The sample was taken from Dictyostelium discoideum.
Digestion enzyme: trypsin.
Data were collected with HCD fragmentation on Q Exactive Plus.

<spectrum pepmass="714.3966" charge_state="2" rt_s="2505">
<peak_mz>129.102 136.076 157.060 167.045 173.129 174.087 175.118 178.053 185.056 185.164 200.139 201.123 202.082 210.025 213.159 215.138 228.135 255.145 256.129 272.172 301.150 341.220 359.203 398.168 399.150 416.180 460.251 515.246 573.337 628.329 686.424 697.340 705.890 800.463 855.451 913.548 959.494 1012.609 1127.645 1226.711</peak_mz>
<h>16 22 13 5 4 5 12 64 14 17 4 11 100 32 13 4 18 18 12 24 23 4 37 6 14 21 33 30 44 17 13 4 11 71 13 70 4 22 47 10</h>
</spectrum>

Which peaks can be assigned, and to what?
a2 174.09
y1 175.12
b2-NH3 185.06
int VI-CO 185.16
int IN-CO 200.14
b2 202.08
int VI 213.16
int IT 215.14
int IN 228.14
y2-NH3 255.15
y2 272.17
b3 301.15
int INI 341.22
y3 359.20
b4-H2O 398.17
b4-NH3 399.15
b4 416.18
y4 460.25
b5 515.25
y5 573.34
b6 628.33
y6 686.42
parent-NH3^2+ 705.89
y7 800.46
b8 855.45
y8 913.55
y9 1012.61
y10 1127.65
y11 1226.71

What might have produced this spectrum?
SNVDVINIITSPR (prob. 99%)

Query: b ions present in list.
b2, b3, b4, b5, b6 and b8.